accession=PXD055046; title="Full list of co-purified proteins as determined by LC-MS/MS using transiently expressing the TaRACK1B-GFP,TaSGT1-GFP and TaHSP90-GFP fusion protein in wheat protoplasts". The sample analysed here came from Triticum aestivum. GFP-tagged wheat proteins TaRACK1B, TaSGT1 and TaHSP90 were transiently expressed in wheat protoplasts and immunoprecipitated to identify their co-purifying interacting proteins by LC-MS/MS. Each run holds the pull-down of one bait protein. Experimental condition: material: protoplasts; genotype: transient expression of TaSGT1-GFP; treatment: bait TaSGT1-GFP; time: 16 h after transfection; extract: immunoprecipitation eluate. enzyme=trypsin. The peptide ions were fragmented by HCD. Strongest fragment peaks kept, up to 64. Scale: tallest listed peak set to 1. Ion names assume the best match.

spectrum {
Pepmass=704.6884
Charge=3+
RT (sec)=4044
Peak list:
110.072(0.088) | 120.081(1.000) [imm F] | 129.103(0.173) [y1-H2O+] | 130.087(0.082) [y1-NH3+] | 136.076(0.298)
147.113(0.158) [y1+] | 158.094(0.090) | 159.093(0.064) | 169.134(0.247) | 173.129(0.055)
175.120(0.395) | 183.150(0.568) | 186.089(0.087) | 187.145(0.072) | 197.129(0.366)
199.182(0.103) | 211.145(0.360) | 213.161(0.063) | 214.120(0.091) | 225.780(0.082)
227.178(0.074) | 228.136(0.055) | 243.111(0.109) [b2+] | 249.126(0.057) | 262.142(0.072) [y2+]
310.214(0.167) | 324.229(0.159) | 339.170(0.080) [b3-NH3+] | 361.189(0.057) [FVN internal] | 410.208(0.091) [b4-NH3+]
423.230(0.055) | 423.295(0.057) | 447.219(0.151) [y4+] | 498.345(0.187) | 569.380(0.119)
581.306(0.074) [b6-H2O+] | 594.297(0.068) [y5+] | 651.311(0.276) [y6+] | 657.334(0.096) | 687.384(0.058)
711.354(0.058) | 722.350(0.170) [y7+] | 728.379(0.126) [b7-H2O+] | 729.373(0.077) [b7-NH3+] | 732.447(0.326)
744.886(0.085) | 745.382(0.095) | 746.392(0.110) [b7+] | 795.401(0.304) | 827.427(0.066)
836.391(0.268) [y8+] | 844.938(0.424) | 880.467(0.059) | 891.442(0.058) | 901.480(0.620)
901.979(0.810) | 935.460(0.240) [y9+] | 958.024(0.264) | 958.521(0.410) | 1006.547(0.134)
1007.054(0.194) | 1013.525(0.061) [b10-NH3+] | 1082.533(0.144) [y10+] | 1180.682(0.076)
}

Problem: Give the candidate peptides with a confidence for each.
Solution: QNLAATFVNAFVNAGFGQDK (high)

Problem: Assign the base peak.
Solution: You are looking at imm F at m/z 120.081, which corresponds to the immonium ion of phenylalanine.

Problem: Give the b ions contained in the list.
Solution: b2 and b7.

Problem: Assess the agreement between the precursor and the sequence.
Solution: Error -0.1 ppm vs. calculated m/z 704.6885.